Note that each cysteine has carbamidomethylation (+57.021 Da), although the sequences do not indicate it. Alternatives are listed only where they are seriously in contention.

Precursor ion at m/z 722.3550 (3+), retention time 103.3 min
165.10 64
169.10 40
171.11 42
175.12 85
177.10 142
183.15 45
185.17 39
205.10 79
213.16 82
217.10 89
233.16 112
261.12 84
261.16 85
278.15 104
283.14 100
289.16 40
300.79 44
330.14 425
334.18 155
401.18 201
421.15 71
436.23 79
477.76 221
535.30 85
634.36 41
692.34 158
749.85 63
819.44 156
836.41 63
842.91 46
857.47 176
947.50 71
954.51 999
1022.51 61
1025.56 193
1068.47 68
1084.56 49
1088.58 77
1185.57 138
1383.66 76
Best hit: LGYFSVDPDSHQGQVVFNR (very high)
Modifications: none
Elemental formula: C97H141N27O30
Precursor mass error: +4.3 ppm
Intensity explained: 23%
Backbone bonds with an ion: 13 of 18
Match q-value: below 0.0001
What each peak is:
165.10 64 unknown
169.10 40 unknown
171.11 42 b2
175.12 85 y1
177.10 142 unknown
183.15 45 unknown
185.17 39 unknown
205.10 79 unknown
213.16 82 unknown
217.10 89 unknown
233.16 112 unknown
261.12 84 unknown
261.16 85 unknown
278.15 104 unknown
283.14 100 unknown
289.16 40 y2
300.79 44 unknown
330.14 425 unknown
334.18 155 b3
401.18 201 unknown
421.15 71 unknown
436.23 79 y3
477.76 221 unknown
535.30 85 y4
634.36 41 y5
692.34 158 y12^2
749.85 63 y13^2
819.44 156 y7
836.41 63 unknown
842.91 46 y15^2
857.47 176 unknown
947.50 71 y8
954.51 999 unknown
1022.51 61 unknown
1025.56 193 unknown
1068.47 68 unknown
1084.56 49 y9
1088.58 77 unknown
1185.57 138 unknown
1383.66 76 y12

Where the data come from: Source organism: Rattus norvegicus. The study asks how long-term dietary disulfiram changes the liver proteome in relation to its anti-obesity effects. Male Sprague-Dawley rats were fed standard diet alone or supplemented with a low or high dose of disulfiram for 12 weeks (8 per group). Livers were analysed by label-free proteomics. The sample: strain: Sprague-Dawley; material: liver; treatment: none (standard diet alone); dose: 0 mg/kg body weight; medium: standard diet; time: 12 weeks. Proteins were proteolysed with trypsin. Which instrument and fragmentation? Q Exactive and HCD.